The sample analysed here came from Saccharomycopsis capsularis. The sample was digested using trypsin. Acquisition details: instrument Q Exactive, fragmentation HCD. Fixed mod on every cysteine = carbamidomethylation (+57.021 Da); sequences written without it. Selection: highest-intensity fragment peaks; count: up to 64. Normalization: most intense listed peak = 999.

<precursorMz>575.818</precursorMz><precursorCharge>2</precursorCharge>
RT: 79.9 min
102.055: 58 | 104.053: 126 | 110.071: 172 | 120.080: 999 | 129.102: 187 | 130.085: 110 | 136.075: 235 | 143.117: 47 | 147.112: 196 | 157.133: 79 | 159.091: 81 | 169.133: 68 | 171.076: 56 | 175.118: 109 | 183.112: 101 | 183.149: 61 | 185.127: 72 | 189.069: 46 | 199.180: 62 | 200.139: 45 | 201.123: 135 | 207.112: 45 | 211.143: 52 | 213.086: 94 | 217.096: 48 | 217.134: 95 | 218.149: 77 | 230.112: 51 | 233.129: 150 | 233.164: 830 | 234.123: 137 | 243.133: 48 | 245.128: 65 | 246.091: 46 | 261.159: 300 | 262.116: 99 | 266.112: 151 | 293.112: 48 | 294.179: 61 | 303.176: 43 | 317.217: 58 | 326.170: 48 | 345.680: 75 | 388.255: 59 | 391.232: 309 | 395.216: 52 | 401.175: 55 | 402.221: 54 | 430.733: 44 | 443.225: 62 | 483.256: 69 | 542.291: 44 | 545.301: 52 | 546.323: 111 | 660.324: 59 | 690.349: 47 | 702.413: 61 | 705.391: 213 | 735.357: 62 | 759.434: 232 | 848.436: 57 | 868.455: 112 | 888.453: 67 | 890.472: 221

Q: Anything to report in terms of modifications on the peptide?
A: Nope.

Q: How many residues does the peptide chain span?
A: A total of 12 residues.

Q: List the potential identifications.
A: FLMGGVSAAVAK [99%]

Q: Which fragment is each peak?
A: {"104.053": "imm(M)", "120.080": "imm(F)", "129.102": "y1-H2O", "130.085": "y1-NH3", "147.112": "y1", "189.069": "MG internal", "200.139": "y2-H2O", "201.123": "y2-NH3", "218.149": "y2", "230.112": "SAA internal", "233.164": "a2", "246.091": "MGG internal", "261.159": "b2", "317.217": "y3", "388.255": "y4", "546.323": "y6", "702.413": "y8", "759.434": "y9", "890.472": "y10"}